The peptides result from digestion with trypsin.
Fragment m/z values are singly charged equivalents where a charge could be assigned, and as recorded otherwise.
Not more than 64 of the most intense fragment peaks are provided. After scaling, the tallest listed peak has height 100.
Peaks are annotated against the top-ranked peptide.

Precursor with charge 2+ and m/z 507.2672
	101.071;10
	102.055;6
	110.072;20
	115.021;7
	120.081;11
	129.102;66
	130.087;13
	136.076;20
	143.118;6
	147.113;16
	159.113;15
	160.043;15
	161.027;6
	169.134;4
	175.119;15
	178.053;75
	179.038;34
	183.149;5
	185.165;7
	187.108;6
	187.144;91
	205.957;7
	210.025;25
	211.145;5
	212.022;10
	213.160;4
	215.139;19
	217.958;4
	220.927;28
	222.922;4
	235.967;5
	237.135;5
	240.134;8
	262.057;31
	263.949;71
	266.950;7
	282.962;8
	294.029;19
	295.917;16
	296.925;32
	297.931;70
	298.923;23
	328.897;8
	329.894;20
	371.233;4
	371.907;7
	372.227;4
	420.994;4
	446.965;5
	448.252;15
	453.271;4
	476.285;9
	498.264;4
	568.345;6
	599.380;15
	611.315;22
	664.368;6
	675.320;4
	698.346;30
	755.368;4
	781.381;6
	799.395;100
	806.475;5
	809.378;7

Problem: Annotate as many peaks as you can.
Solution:
y1 +R	175.12
y4 +SSV	448.25
y5 +Y	611.32
y6 +S	698.35
y7 +T	799.40
b2 +TL	215.14
y7-H2O	781.38
a2	187.14
parent-H2O 2+	498.26
imm Y	136.08

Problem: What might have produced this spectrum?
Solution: TLTSYSSVR (0.99)

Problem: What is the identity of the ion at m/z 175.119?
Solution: You are looking at y1 at m/z 175.119, which corresponds to the last residue (R), charge 1+.

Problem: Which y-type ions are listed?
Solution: y1, y4, y5, y6 and y7.